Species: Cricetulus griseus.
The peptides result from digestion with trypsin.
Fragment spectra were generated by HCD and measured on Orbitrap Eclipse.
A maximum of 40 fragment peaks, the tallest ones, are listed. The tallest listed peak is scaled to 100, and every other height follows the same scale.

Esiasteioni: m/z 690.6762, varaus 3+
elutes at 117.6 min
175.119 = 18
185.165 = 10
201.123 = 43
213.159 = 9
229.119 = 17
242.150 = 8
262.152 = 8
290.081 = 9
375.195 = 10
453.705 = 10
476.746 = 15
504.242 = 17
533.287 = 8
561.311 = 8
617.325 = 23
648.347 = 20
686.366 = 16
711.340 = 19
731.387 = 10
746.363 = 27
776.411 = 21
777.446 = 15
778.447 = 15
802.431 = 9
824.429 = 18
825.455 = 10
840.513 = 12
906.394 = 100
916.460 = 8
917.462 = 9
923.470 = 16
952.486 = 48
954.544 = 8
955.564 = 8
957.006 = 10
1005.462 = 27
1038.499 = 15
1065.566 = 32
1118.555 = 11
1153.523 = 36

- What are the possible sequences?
  1. FSHPEILQLVC[+57.0215]ELEAER, probability 0.90

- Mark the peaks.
    906.39 y7+
  952.49 b8+
  1065.57 b9+
  1005.46 y8+
  746.36 y6+
  617.33 y5+
  711.34 b6+
  824.43 b7+
  175.12 y1+
  504.24 y4+
  476.75 b8++
  1118.56 y9+
  375.20 y3+
  185.17 internal LV-CO
  453.71 y7++
  290.08 internal C[+57.0215]E
  213.16 internal LV
  242.15 internal LQ
  533.29 b9++
Further peaks fit a co-eluting peptide: DLDDFQSWLSR/2 at m/z 691.32, with b2+ 229.12, y2+ 262.15, y4+ 561.31, y5+ 648.35, y7+ 923.47, y8+ 1038.50, y9+ 1153.52